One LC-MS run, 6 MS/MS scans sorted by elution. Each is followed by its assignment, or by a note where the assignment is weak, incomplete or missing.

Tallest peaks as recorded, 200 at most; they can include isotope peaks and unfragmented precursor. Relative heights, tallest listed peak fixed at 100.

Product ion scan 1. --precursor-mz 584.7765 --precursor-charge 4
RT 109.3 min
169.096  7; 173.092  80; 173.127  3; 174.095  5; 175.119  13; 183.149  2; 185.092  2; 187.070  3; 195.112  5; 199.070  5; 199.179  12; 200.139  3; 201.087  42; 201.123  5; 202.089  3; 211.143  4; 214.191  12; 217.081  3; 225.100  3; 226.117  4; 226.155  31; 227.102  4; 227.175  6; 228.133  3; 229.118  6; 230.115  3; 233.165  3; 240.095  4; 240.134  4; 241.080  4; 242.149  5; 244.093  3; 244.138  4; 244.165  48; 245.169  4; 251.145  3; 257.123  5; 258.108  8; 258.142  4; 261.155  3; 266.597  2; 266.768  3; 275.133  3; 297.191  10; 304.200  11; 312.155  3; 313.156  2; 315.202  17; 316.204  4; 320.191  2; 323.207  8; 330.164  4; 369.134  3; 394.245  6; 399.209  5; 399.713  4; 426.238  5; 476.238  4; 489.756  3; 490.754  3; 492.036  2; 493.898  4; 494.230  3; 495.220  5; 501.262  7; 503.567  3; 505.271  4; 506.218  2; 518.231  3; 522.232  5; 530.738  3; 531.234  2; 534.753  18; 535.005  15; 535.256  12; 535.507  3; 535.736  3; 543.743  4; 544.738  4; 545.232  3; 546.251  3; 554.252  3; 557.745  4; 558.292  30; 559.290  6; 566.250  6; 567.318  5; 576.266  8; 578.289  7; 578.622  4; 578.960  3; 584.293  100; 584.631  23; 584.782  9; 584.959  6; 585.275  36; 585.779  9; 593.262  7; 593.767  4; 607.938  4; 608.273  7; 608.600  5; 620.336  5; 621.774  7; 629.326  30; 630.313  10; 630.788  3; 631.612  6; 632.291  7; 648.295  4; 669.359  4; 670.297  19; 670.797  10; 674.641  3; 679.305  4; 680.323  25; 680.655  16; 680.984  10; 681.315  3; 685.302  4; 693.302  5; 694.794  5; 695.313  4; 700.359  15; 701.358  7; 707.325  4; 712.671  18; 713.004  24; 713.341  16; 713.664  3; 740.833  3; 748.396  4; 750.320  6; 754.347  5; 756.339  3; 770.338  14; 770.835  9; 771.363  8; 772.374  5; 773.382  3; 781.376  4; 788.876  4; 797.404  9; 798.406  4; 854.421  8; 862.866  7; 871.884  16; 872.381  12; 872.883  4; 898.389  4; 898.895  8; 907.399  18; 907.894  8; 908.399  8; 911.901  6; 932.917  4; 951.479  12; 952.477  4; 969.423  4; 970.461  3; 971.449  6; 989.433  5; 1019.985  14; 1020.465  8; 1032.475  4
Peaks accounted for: 244.165 -> y2 +PK; 315.202 -> y3 +A; 501.262 -> y5 +GE; 558.292 -> y6 +G; 629.326 -> y7 +A; 700.359 -> y8 +A; 797.404 -> y9 +P; 399.209 -> y9^2; 951.479 -> y11 +PG; 871.884 -> y18^2; 907.399 -> y19^2 +A; 971.449 -> y20^2 +K; 1019.985 -> y21^2 +P; 680.323 -> y21^3; 712.671 -> y22^3 +P; 534.753 -> y22^4; 201.087 -> b2 +AE; 693.302 -> b13^2; 770.338 -> b15^2 +PG; 226.155 -> y2-18; 297.191 -> y3-18; 426.238 -> y4-18; 898.389 -> y19-18^2; 898.895 -> y19-17^2; 505.271 -> b5-18; 173.092 -> a2; 169.096 -> internal-AP; 187.070 -> internal-GE; 195.112 -> internal-PP; 200.139 -> internal-KA; 226.117 -> internal-APG; 227.102 -> internal-EP; 240.095 -> internal-QE-18; 240.134 -> internal-AAP; 244.093 -> internal-GGE; 257.123 -> internal-AAGG; 258.108 -> internal-QE; 323.207 -> internal-PPK; 394.245 -> internal-PPKA; 174.095 -> a2 M+1; 202.089 -> b2 M+1; 245.169 -> y2 M+1; 316.204 -> y3 M+1; 399.713 -> y9^2 M+1; 535.005 -> y22^4 M+1; 535.256 -> y22^4 M+2; 535.507 -> y22^4 M+3; 559.290 -> y6 M+1; 680.655 -> y21^3 M+1; 680.984 -> y21^3 M+2; 681.315 -> y21^3 M+3; 701.358 -> y8 M+1; 713.004 -> y22^3 M+1; 713.341 -> y22^3 M+2; 770.835 -> b15^2 M+1; 798.406 -> y9 M+1; 872.381 -> y18^2 M+1; 872.883 -> y18^2 M+2; 907.894 -> y19^2 M+1; 908.399 -> y19^2 M+2; 952.477 -> y11 M+1
Candidate: AEPPKAPEQEQAAPGPAAGGEAPK and a calcium ion in place of two protons (+37.947 Da), position not fixed by the fragments
Certainty: 90%

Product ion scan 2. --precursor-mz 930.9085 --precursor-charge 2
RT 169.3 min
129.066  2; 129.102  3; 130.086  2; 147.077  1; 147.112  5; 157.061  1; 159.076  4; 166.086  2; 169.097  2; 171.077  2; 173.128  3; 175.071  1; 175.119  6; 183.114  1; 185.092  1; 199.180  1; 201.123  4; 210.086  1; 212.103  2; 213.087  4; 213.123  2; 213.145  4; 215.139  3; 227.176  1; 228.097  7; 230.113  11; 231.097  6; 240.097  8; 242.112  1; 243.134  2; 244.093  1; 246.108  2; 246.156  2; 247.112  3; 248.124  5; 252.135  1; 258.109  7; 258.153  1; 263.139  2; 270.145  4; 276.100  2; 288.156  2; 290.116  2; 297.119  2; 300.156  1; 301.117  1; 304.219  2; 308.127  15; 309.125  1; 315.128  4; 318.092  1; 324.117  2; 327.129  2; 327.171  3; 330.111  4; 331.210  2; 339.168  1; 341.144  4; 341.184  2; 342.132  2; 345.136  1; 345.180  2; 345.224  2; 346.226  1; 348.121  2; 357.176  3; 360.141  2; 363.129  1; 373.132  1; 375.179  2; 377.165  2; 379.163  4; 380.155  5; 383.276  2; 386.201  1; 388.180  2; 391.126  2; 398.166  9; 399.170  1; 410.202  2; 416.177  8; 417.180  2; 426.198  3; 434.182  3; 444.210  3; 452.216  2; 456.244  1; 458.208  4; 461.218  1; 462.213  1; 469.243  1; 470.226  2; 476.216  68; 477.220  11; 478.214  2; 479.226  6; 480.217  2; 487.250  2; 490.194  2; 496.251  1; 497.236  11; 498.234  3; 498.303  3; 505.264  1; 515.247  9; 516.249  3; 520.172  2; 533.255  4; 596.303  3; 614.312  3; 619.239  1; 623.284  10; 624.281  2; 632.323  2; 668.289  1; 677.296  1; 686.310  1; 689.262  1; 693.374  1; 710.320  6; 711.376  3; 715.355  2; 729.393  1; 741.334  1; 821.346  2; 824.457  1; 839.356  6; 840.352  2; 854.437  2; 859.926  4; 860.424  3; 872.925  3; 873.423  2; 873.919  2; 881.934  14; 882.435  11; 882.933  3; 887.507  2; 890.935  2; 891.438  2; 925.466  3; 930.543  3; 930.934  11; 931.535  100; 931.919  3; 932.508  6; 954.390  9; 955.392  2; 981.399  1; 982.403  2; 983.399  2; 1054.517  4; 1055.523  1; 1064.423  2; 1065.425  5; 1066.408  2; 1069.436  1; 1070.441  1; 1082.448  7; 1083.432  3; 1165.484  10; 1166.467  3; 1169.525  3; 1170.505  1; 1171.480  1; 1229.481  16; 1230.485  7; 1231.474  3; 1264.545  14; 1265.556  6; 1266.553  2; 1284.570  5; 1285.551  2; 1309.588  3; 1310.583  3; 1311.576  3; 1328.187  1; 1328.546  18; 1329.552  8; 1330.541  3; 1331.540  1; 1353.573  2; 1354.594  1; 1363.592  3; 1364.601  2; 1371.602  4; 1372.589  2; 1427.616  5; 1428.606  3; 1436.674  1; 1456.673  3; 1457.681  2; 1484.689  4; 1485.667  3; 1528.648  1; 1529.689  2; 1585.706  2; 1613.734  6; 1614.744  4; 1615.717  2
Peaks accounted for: 147.112 -> y1 +K; 308.127 -> y2 +C[Carboxymethyl]; 379.163 -> y3 +A; 476.216 -> y4 +P; 623.284 -> y5 +F; 710.320 -> y6 +S; 839.356 -> y7 +E; 954.390 -> y8 +D; 1082.448 -> y9 +Q; 1229.481 -> y10 +M[Oxidation]; 1328.546 -> y11 +V; 1427.616 -> y12 +V; 1528.648 -> y13 +T; 159.076 -> b2 +AS; 246.108 -> b3 +S; 434.182 -> b5 +ST; 533.255 -> b6 +V; 632.323 -> b7 +V; 129.102 -> y1-18; 130.086 -> y1-17; 290.116 -> y2-18; 458.208 -> y4-18; 821.346 -> y7-18; 1064.423 -> y9-18; 1065.425 -> y9-17; 1165.484 -> y10-64; 1264.545 -> y11-64; 228.097 -> b3-18; 315.128 -> b4-18; 416.177 -> b5-18; 515.247 -> b6-18; 614.312 -> b7-18; 715.355 -> b8-64; 505.264 -> a6; 147.077 -> internal-SS-28; 157.061 -> internal-SS-18; 169.097 -> internal-PA; 173.128 -> internal-TV-28; 175.071 -> internal-SS; 183.114 -> internal-TV-18; 201.123 -> internal-TV; 244.093 -> internal-QD; 247.112 -> internal-VM[Oxidation]; 270.145 -> internal-STV-18; 276.100 -> internal-M[Oxidation]Q; 288.156 -> internal-STV; 330.111 -> internal-PAC[Carboxymethyl]; 373.132 -> internal-QDE; 391.126 -> internal-M[Oxidation]QD; 490.194 -> internal-VM[Oxidation]QD; 520.172 -> internal-M[Oxidation]QDE; 417.180 -> b5-18 M+1; 477.220 -> y4 M+1; 516.249 -> b6-18 M+1; 624.281 -> y5 M+1; 840.352 -> y7 M+1; 955.392 -> y8 M+1; 1230.485 -> y10 M+1; 1265.556 -> y11-64 M+1; 1266.553 -> y11-64 M+2; 1329.552 -> y11 M+1
Candidate: ASSSTVVM[Oxidation]QDESFPAC[Carboxymethyl]K
Certainty: 99%
Intensity explained: 41%
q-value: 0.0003

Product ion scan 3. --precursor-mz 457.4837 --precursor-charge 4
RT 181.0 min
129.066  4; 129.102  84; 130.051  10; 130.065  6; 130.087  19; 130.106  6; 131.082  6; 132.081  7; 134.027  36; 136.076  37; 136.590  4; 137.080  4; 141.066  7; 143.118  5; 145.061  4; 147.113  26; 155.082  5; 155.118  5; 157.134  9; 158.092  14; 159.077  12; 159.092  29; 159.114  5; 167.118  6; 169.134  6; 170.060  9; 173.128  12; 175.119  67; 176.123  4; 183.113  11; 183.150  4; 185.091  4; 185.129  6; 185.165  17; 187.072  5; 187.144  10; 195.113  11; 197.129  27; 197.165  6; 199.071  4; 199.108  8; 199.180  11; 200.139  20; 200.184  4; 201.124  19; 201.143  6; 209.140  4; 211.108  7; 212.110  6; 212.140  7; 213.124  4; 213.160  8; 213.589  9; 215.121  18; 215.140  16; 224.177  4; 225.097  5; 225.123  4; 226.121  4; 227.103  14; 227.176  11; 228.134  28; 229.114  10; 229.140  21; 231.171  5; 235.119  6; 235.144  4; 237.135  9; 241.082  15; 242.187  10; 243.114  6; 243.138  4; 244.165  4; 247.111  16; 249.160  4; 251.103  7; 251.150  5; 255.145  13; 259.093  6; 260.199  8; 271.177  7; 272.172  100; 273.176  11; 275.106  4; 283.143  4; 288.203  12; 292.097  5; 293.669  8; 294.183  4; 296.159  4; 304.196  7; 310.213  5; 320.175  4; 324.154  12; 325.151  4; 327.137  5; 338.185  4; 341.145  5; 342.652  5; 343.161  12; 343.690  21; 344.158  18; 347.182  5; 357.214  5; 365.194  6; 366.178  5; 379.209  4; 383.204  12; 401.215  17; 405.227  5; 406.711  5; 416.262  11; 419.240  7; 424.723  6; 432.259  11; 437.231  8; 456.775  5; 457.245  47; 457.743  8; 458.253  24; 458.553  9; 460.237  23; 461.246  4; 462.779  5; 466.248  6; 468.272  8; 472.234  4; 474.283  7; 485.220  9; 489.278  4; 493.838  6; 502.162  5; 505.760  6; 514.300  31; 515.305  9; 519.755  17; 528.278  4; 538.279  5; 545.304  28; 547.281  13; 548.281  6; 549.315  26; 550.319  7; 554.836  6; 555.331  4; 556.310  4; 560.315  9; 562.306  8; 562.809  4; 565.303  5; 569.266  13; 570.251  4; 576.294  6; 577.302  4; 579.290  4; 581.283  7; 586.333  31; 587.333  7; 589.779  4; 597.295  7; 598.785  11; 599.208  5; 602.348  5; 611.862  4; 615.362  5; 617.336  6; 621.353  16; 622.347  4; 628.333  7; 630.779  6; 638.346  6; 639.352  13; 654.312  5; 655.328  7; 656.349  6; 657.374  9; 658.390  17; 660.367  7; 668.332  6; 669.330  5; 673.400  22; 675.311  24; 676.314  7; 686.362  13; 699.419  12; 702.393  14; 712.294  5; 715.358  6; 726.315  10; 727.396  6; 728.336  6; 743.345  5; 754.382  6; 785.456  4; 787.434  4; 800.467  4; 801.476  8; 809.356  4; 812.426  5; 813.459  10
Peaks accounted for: 175.119 -> y1 +R; 272.172 -> y2 +P; 136.590 -> y2^2; 401.215 -> y3 +E; 514.300 -> y4 +L; 675.311 -> y5 +C[Carboxymethyl]; 242.187 -> b2 +KL; 357.214 -> b3 +D; 472.234 -> b4 +D; 715.358 -> b6 +DK; 812.426 -> b7 +P; 406.711 -> b7^2; 519.755 -> b9^2 +PE; 576.294 -> b10^2 +I; 158.092 -> y1-17; 255.145 -> y2-17; 383.204 -> y3-18; 547.281 -> y9-18^2; 224.177 -> b2-18; 569.266 -> b5-18; 570.251 -> b5-17; 324.154 -> internal-PPE; 176.123 -> y1 M+1; 273.176 -> y2 M+1; 515.305 -> y4 M+1; 676.314 -> y5 M+1
Candidate: KLDDDKPPEIC[Carboxymethyl]LEPR isolated at M+1
Certainty: 99%
Intensity explained: 20%
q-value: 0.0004

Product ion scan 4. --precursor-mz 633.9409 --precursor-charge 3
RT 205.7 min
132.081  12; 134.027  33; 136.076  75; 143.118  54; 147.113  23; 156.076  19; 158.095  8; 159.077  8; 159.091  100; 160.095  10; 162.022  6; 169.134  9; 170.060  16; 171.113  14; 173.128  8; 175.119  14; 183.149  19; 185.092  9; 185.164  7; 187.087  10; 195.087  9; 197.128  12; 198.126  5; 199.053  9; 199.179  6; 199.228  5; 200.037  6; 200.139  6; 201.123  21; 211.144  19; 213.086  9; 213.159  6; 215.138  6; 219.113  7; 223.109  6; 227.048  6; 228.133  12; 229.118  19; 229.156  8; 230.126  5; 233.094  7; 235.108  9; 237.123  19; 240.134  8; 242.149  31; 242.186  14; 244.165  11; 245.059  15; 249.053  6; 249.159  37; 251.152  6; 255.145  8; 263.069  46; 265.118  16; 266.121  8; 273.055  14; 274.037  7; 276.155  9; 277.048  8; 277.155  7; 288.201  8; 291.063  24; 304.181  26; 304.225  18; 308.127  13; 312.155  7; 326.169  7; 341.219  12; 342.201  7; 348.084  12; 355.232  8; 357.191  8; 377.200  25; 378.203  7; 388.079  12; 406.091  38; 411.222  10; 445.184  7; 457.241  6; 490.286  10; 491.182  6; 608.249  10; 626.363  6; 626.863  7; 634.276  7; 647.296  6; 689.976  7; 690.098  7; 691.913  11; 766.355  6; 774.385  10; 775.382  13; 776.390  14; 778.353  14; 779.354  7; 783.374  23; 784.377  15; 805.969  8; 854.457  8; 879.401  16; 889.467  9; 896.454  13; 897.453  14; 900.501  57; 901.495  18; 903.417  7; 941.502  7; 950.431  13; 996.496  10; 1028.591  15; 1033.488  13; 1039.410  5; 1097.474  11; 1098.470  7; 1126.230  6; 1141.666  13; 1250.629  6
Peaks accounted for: 147.113 -> y1 +K; 308.127 -> y2 +C[Carboxymethyl]; 445.184 -> y3 +H; 608.249 -> y4 +Y; 778.353 -> y6 +GL; 879.401 -> y7 +T; 950.431 -> y8 +A; 1097.474 -> y9 +M[Oxidation]; 171.113 -> b2 +GL; 357.191 -> b3 +W; 143.118 -> a2; 348.084 -> internal-ADC[Carboxymethyl]; 136.076 -> Y immonium; 159.091 -> W immonium; 160.095 -> W immonium M+1; 779.354 -> y6 M+1; 1098.470 -> y9 M+1
Candidate: GLWADC[Carboxymethyl]VM[Oxidation]ATGLYHC[Carboxymethyl]K
Certainty: 98%
Intensity explained: 24%
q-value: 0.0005

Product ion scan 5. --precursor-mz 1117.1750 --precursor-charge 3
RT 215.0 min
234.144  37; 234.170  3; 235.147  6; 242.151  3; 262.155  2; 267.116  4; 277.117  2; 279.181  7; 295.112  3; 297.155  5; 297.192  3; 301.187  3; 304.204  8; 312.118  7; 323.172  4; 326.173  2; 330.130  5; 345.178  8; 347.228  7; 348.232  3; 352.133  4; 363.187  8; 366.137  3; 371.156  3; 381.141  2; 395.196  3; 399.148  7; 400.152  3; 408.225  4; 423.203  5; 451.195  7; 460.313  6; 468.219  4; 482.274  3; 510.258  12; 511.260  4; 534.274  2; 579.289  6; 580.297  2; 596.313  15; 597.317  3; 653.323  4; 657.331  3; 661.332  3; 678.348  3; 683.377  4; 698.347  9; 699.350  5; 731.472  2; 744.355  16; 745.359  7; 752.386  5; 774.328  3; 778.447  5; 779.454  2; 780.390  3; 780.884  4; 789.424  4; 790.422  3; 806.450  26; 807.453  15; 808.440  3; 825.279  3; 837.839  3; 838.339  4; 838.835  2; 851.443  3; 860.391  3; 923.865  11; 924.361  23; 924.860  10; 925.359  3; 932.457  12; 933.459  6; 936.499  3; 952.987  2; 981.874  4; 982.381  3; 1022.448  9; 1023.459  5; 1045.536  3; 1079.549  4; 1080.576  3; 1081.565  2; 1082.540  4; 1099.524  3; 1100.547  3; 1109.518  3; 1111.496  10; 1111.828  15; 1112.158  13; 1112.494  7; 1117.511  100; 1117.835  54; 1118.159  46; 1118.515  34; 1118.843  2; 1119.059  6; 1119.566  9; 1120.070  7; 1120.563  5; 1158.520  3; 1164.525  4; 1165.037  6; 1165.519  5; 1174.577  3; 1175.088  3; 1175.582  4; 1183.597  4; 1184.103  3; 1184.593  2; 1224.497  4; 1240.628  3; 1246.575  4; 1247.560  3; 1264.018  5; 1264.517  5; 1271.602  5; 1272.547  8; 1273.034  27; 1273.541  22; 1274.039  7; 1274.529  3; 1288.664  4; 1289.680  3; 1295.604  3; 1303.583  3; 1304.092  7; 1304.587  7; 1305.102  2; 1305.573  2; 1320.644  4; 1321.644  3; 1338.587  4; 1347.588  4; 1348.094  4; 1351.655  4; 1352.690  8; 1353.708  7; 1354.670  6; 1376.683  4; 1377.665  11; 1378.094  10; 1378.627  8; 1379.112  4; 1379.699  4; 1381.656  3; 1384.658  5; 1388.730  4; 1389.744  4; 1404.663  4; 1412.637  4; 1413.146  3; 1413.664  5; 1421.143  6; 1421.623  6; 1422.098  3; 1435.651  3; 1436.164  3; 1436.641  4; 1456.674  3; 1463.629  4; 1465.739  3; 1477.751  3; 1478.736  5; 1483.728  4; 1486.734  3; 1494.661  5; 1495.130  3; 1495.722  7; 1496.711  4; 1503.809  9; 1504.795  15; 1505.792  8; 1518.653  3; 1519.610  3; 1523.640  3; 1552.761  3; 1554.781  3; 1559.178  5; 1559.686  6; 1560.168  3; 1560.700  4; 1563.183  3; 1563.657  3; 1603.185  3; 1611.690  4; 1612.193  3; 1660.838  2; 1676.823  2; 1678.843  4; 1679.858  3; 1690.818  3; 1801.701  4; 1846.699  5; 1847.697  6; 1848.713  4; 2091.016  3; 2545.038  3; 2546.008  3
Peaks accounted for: 234.144 -> y2 +SK; 363.187 -> y3 +E; 510.258 -> y4 +F; 657.331 -> y5 +F; 744.355 -> y6 +S; 1022.448 -> y8 +YD; 837.839 -> y13^2; 1846.699 -> y15 +GD; 923.865 -> y15^2; 1272.547 -> y21^2; 297.192 -> b3 +KPA; 482.274 -> b5 +QG; 596.313 -> b6 +N; 806.450 -> b8 +PL; 1503.809 -> b14; 1164.525 -> b21^2; 1303.583 -> b23^2 +YD; 345.178 -> y3-18; 1264.018 -> y21-17^2; 1518.653 -> y26-17^2; 279.181 -> b3-18; 408.225 -> b4-17; 579.289 -> b6-17; 789.424 -> b8-17; 1338.587 -> b24-17^2; 1111.496 -> precursor-17^3; 297.155 -> internal-PAQ; 323.172 -> internal-PPQ; 468.219 -> internal-PAQGN; 698.347 -> internal-PPQIFN[Deamidated]; 235.147 -> y2 M+1; 511.260 -> y4 M+1; 580.297 -> b6-17 M+1; 597.317 -> b6 M+1; 699.350 -> internal-PPQIFN[Deamidated] M+1; 745.359 -> y6 M+1; 790.422 -> b8-17 M+1; 807.453 -> b8 M+1; 838.339 -> y13^2 M+1; 838.835 -> y13^2 M+2; 924.361 -> y15^2 M+1; 924.860 -> y15^2 M+2; 925.359 -> y15^2 M+3; 1023.459 -> y8 M+1; 1111.828 -> precursor-17^3 M+1; 1112.158 -> precursor-17^3 M+2; 1112.494 -> precursor-17^3 M+3; 1264.517 -> y21-17^2 M+1; 1304.092 -> b23^2 M+1; 1304.587 -> b23^2 M+2; 1847.697 -> y15 M+1; 1848.713 -> y15 M+2
Candidate: KPAQGNPLPPQIFN[Deamidated]GDRYC[Carboxymethyl]GDYDSFFESK
Certainty: 85%
Intensity explained: 31%

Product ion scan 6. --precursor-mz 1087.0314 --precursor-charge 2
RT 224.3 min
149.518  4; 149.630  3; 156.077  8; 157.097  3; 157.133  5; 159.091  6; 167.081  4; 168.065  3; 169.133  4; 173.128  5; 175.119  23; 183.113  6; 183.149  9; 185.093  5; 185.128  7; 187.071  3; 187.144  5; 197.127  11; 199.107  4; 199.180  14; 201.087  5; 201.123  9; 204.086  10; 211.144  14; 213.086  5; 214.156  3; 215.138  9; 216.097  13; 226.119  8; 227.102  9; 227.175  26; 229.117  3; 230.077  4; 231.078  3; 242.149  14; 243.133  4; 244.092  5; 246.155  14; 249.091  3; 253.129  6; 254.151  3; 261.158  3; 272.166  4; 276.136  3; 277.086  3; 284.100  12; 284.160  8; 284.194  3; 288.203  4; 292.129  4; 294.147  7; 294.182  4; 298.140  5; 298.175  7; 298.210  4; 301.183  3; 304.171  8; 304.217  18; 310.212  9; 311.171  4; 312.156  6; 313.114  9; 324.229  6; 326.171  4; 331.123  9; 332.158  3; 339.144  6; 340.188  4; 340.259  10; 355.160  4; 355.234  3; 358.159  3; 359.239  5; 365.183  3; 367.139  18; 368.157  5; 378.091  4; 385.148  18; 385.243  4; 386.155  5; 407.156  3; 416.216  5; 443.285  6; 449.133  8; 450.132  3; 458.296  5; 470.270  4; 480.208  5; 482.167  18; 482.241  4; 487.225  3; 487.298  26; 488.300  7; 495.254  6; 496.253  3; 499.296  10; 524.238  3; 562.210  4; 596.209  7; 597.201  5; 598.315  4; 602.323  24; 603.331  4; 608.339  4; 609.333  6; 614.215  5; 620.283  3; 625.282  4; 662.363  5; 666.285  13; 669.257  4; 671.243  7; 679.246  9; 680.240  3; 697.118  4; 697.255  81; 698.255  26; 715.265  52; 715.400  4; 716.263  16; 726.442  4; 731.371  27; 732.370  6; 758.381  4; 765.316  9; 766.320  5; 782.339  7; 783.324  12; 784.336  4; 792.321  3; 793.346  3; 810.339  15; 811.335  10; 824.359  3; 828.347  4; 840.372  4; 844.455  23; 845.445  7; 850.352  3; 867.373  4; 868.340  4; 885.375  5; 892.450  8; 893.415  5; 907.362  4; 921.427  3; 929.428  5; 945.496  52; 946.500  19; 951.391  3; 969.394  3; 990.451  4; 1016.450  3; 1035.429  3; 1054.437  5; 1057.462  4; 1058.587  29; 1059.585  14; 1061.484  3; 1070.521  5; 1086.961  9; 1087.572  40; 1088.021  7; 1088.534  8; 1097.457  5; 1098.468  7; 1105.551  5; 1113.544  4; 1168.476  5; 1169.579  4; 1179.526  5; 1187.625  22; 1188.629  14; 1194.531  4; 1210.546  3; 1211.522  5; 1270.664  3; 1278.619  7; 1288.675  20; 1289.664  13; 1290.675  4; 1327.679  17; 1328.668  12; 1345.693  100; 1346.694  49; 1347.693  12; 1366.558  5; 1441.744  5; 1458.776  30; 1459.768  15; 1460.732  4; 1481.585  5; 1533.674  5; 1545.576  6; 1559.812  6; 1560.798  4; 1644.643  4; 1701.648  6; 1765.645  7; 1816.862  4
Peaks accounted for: 175.119 -> y1 +R; 246.155 -> y2 +A; 359.239 -> y3 +L; 487.298 -> y4 +Q; 602.323 -> y5 +D; 731.371 -> y6 +E; 844.455 -> y7 +L; 945.496 -> y8 +T; 1058.587 -> y9 +I; 1187.625 -> y10 +E; 1288.675 -> y11 +T; 1345.693 -> y12 +G; 1458.776 -> y13 +L; 1559.812 -> y14 +T; 284.100 -> b2 +WN[Ammonia-loss]; 385.148 -> b3 +T; 614.215 -> b5 +DN; 715.265 -> b6 +T; 828.347 -> b7 +L; 885.375 -> b8 +G; 470.270 -> y4-17; 1270.664 -> y11-18; 1327.679 -> y12-18; 1441.744 -> y13-17; 367.139 -> b3-18; 482.167 -> b4-18; 596.209 -> b5-18; 597.201 -> b5-17; 697.255 -> b6-18; 810.339 -> b7-18; 867.373 -> b8-18; 868.340 -> b8-17; 969.394 -> b9-17; 1097.457 -> b10-18; 1210.546 -> b11-18; 1211.522 -> b11-17; 157.133 -> internal-LA-28; 185.128 -> internal-LA; 187.144 -> internal-TL-28; 197.127 -> internal-TL-18; 214.156 -> internal-QL-28; 215.138 -> internal-TL; 216.097 -> internal-NT; 230.077 -> internal-DN; 242.149 -> internal-QL; 243.133 -> internal-EI; 244.092 -> internal-DQ; 313.114 -> internal-TDN-18; 331.123 -> internal-TDN; 358.159 -> internal-LED; 159.091 -> W immonium; 488.300 -> y4 M+1; 603.331 -> y5 M+1; 698.255 -> b6-18 M+1; 716.263 -> b6 M+1; 732.370 -> y6 M+1; 811.335 -> b7-18 M+1; 946.500 -> y8 M+1; 1059.585 -> y9 M+1; 1188.629 -> y10 M+1; 1346.694 -> y12 M+1; 1347.693 -> y12 M+2; 1459.768 -> y13 M+1
Candidate: WN[Ammonia-loss]TDNTLGTEITLEDQLAR
Certainty: 70%

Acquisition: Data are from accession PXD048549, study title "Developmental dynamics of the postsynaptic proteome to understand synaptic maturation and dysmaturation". The study covers Callithrix jacchus and Mus musculus. Recorded for this sample: health: normal; time: adult; extract: postsynaptic density fraction. Protein digestion was performed with trypsin. Spectra from Q Exactive HF-X, fragmentation method HCD.